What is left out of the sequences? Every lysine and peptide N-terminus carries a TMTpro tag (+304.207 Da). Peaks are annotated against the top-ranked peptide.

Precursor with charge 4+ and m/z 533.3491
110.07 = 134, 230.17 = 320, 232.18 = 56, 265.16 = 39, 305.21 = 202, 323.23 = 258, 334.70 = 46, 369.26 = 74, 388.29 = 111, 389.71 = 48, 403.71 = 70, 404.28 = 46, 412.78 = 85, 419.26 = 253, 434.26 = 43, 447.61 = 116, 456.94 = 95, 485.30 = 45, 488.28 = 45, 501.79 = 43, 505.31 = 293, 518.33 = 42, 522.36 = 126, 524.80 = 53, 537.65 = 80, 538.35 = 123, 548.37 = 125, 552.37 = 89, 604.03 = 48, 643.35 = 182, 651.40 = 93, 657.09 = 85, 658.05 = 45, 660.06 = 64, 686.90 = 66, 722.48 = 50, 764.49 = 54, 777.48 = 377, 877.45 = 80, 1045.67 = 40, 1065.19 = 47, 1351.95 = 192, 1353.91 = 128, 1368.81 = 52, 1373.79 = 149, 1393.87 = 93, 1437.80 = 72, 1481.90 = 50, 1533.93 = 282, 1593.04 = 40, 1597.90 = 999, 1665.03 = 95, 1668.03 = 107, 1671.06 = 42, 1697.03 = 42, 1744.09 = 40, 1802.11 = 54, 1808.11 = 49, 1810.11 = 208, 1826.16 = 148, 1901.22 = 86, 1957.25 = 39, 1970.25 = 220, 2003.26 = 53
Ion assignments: 538.35 y(2) +SK, 777.48 y(5) +PAA, 1393.87 y(8) +SPK, 369.26 b(1)²⁺ +K, 412.78 b(2)²⁺ +S, 1353.91 b(4) +PK, 1593.04 b(7) +PAA, 305.21 whole tag
Candidate: KSPKPAASK - 0.90
Modifications: only the fixed ones; Formula: C72[13C]28H172N16[15N]8O24; Matched intensity: 15%; Taxon: Mus musculus

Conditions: This sample is of Mus musculus origin. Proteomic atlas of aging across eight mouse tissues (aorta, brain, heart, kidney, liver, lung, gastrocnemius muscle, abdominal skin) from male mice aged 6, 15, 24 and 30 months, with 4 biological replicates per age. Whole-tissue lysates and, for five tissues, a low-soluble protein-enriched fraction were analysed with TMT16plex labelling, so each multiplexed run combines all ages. The digestion used trypsin. Mass spectrometer: Orbitrap Fusion Lumos.